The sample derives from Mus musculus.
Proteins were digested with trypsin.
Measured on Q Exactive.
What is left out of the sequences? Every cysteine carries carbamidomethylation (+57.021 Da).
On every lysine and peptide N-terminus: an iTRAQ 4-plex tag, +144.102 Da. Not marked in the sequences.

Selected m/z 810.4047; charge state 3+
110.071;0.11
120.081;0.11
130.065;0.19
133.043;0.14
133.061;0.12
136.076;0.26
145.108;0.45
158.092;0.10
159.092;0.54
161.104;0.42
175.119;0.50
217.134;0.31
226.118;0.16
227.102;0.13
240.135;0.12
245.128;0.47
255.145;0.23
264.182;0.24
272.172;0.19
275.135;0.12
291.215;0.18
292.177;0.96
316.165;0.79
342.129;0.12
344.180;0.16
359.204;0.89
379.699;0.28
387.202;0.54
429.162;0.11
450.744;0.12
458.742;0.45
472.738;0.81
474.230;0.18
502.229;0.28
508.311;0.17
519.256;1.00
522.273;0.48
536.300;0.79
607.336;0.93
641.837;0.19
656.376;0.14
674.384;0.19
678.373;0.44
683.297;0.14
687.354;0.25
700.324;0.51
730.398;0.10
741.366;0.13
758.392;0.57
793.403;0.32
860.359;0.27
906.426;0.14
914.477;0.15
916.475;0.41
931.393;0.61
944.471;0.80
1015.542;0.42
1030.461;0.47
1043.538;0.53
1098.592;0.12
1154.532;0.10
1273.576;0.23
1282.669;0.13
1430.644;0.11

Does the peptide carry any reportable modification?
Negative.

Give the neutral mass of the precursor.
That works out to 2428.192 Da: (m/z − 1.00728) × 3.

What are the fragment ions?
175.119 [y1] | 272.172 [y2] | 359.204 [y3] | 474.230 [y4] | 700.324 [y6] | 860.359 [y7] | 931.393 [y8] | 1030.461 [y9] | 1273.576 [y12] | 687.354 [b4] | 344.180 [b4++] | 758.392 [b5] | 379.699 [b5++] | 944.471 [b6] | 472.738 [b6++] | 1043.538 [b7] | 522.273 [b7++] | 158.092 [y1-NH3] | 255.145 [y2-NH3] | 683.297 [y6-NH3] | 741.366 [b5-NH3] | 1282.669 [b10-H2O] | 641.837 [b10-H2O++] | 730.398 [a5] | 916.475 [a6] | 1015.542 [a7] | 227.102 [int(PE)] | 342.129 [int(PED)] | 429.162 [int(PEDS)] | 133.043 [Imm-C(cam)] | 159.092 [Imm-W] | 145.108 [whole tag]

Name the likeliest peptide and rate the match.
RQEEAWVIGSVVACPEDSPR (prob. 99%)

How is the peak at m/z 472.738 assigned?
The peak at m/z 472.738 belongs to b6++, i.e. the first 6 residues (RQEEAW), charge 2+.

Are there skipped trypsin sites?
Cleavage was missed after R1, for a total of 1.

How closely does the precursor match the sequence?
The mass error is -0.2 ppm, as the calculated m/z is 810.4048.